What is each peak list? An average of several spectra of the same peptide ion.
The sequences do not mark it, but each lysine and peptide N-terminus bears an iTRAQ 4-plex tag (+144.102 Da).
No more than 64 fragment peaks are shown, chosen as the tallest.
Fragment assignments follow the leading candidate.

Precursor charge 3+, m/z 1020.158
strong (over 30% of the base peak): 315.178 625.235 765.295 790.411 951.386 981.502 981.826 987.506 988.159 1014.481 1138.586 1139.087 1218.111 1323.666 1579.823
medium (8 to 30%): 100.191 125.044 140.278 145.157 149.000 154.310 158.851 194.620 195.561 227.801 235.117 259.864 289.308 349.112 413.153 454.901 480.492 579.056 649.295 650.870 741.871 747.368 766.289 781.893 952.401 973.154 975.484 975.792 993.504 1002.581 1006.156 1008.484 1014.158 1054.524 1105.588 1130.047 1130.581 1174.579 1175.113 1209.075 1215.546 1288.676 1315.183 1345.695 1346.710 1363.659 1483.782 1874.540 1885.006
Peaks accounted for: b2-H3PO4 at 315.178 | y23 2+ isotope at 1139.087 | y15 2+ at 790.411 | y27 2+ at 1323.666 | b6-H2O at 765.295 | y15 at 1579.823 | y23 2+ at 1138.586 | b4 at 625.235 | b8 at 951.386 | prec-H3PO4 3+ at 987.506 | prec-NH3 3+ at 1014.481 | y13 isotope at 1346.710 | b2 at 413.153 | y13 at 1345.695 | y21 2+ at 1054.524 | prec-H2O 3+ at 1014.158 | b8 isotope at 952.401 | b6-H2O isotope at 766.289 | y27-NH3 2+ at 1315.183 | y15-NH3 2+ at 781.893 | y12 at 1288.676 | y14 2+ at 741.871 | PH internal at 235.117 | y23-NH3 2+ at 1130.047 | y10 at 1130.581 | y25-NH3 2+ at 1209.075
Peptide candidates:
#1 TS[Phospho]PDSAPAPTAASTPHGSAESTANLLLNR (0.85)
Modifications: phosphorylation on S2
Bonds covered: 9 of 28
Protein: Microtubule organization protein AKNA (Akna, Q80VW7)
Position in protein: 1015-1043
Taxon: Mus musculus
Stretches of unproven order: T1-S2, P3-D4, S5-A6, P7-A8, P9-T14, S18-A19, E20-R29

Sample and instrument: Organism of origin: Mus musculus. Fragmentation mode: HCD.